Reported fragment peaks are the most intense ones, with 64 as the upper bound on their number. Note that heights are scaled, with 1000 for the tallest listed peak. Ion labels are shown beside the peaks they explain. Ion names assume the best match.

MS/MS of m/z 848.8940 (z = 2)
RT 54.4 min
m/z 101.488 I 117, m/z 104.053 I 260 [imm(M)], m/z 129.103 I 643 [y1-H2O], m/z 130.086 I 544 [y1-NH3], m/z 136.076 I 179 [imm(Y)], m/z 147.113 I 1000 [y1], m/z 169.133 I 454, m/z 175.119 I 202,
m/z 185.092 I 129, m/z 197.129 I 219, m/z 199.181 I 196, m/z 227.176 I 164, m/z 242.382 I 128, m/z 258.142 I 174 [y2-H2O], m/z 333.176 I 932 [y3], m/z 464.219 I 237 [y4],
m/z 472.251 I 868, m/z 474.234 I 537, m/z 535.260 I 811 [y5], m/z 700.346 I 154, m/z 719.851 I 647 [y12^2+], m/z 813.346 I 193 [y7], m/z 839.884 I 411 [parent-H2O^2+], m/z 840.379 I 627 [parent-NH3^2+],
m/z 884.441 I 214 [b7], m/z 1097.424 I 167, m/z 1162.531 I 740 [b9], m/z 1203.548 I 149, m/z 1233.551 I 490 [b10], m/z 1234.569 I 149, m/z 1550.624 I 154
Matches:
#1 EELREQVYDAMGEK 0.90
Modifications: none
Theoretical neutral mass: 1695.7774 Da
Error: -2.3 ppm
Cleavages seen: 6 of 13
Protein: Nuclear autoantigenic sperm protein (NASP, P49321)
Stretches of unproven order: L3-V7, Y8-D9, G12-E13

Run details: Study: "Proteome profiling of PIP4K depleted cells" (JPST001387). The sample originates from Homo sapiens. Conditions of this sample: strain: U2OS; material: cells. The digestion used trypsin. Mass spectrometer: Q Exactive.